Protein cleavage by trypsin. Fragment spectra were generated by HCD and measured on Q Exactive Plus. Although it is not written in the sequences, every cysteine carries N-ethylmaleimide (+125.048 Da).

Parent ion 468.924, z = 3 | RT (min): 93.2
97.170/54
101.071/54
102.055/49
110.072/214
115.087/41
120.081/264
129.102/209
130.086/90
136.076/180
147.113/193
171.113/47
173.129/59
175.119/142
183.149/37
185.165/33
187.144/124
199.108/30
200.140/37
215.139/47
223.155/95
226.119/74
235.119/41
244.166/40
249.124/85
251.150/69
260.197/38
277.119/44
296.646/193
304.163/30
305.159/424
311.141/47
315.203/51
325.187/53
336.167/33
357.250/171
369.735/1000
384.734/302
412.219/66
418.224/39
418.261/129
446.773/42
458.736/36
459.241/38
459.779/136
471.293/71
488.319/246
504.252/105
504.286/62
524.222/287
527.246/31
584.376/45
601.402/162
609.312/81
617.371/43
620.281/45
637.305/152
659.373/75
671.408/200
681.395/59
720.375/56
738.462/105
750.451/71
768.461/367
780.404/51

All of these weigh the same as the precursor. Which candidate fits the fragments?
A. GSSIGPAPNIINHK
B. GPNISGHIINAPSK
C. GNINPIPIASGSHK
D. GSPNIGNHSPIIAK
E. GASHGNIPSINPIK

E, sequence GASHGNIPSINPIK.

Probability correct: 99%
Fragment annotation: 101.07 is a2 | 110.07 is imm H | 129.10 is y1-H2O | 130.09 is y1-NH3 | 147.11 is y1 | 260.20 is y2 | 325.19 is int(NIP) | 357.25 is y3 | 384.73 is y7^2 | 412.22 is int(NIPS) | 458.74 is b10-H2O^2 | 459.24 is b10-H2O^2+i | 471.29 is y4 | 524.22 is b6 | 584.38 is y5 | 609.31 is a7 | 620.28 is b7-NH3 | 637.31 is b7 | 671.41 is y6 | 750.45 is y7-H2O | 768.46 is y7